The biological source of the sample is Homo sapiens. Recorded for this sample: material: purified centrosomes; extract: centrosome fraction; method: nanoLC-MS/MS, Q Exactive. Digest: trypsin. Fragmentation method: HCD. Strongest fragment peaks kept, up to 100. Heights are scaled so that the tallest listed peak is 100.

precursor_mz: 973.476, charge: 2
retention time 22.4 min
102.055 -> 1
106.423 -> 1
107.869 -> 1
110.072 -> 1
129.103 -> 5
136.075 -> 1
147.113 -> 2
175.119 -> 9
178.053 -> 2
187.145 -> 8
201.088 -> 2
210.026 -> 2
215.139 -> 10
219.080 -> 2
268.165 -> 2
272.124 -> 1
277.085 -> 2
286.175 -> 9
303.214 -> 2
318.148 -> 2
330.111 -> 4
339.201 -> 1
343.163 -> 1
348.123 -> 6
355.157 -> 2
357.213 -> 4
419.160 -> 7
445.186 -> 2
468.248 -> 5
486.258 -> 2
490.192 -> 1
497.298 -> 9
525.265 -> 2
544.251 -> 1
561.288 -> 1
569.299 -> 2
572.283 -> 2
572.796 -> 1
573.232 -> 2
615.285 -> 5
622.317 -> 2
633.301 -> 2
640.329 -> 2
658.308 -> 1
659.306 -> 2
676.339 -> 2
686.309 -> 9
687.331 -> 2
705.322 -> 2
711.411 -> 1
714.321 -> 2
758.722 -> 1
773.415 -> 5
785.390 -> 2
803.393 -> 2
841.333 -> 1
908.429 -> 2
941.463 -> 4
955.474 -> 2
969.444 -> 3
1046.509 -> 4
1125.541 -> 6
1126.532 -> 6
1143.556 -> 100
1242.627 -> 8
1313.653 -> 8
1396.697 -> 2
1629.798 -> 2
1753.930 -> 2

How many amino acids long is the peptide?
18 residues.

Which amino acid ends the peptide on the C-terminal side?
Residue: arginine (R).

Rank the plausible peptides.
TLAAEM(ox)AVPGSEFEGHKR - 99%

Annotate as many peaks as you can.
Imm-E at 102.055, Imm-H at 110.072, y1 at 175.119, a2 at 187.145, int(AE) at 201.088, b2 at 215.139, int(M(ox)A) at 219.080, b3-H2O at 268.165, int(AAE) at 272.124, int(EM(ox)) at 277.085, b3 at 286.175, y2 at 303.214, int(M(ox)AV) at 318.148, int(AEM(ox)-H2O) at 330.111, b4-H2O at 339.201, int(AEM(ox)) at 348.123, b4 at 357.213, int(AAEM(ox)) at 419.160, b5-H2O at 468.248, b5 at 486.258, y4 at 497.298, y10++ at 572.283, b6-H2O at 615.285, b6 at 633.301, b7-CH4SO at 640.329, b7-H2O at 686.309, y6 at 773.415, b8-H2O at 785.390, b8 at 803.393, y9 at 1046.509, y10-H2O at 1125.541, y10-NH3 at 1126.532, y10 at 1143.556, y11 at 1242.627, y12 at 1313.653, y13-CH4SO at 1396.697

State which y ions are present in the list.
y1, y2, y4, y6, y9, y10, y11 and y12.

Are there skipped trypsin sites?
1: after K17.